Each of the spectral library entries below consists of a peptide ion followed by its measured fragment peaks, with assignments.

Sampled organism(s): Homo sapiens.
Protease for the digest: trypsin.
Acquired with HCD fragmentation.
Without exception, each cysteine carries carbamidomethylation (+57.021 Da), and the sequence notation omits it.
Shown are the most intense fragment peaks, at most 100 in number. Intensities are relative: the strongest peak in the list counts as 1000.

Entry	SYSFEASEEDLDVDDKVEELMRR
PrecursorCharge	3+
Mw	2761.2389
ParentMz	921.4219
#m/z (Th)	rel. int.	assignment
100.312	21
101.071	22
103.775	19
115.932	20
118.496	19
120.081	116	immonium F
120.119	21
121.625	22
128.637	24
129.066	22
131.442	20
136.076	37	immonium Y
141.250	25
141.916	20
142.205	21
145.588	22
150.116	22
161.865	23
178.086	23
180.869	18
183.150	25
201.087	25	internal EA
207.113	191	internal SF-CO
215.918	22
223.108	776	a2
235.108	106	internal SF
240.365	22
243.204	21
251.103	420	b2
274.818	23
277.118	109	internal FE
289.509	23
320.124	196	b3-H2O
338.134	260	b3
346.139	31	internal SFE-H2O
354.456	21
355.825	19
364.150	96	internal SFE
395.163	20
421.254	24
424.704	24
424.778	23
435.188	31	internal SFEA
439.197	49
447.255	31
449.165	30
457.208	22
467.193	98	b4-H2O
510.263	24
522.221	32
588.313	29	y9(2+)
596.234	114	b5-H2O
614.245	97	b5
619.361	25
645.827	28	y10(2+)
649.261	25
667.272	40	b6-H2O
676.341	49
685.281	26	b6
690.357	126
695.361	139	y11(2+)
717.342	31
751.351	150
752.873	34	y12(2+)
753.375	43	y12(2+) 13C
763.295	155
763.330	27
763.372	151
764.414	28
777.389	236
780.310	25
808.697	24
809.417	195	y13(2+)
832.051	39
838.388	31
866.929	230	y14(2+)
890.471	38
915.417	72	prec-H2O(3+)
931.452	327	y15(2+)
974.291	26
987.469	89
995.973	348	y16(2+)
1030.984	35	y17-NH3(2+)
1039.489	797	y17(2+)
1060.591	95	y8
1065.999	123	y18-H2O(2+)
1075.007	1000	y18(2+)
1130.520	121	y19-H2O(2+)
1139.528	493	y19(2+)
1175.616	43	y9
1213.062	293	y20(2+)
1247.567	44	y21-H2O(2+)
1256.578	537	y21(2+)
1389.713	37	y11
1834.999	30
2003.176	29
2658.510	26
2766.102	27
How sure: 99%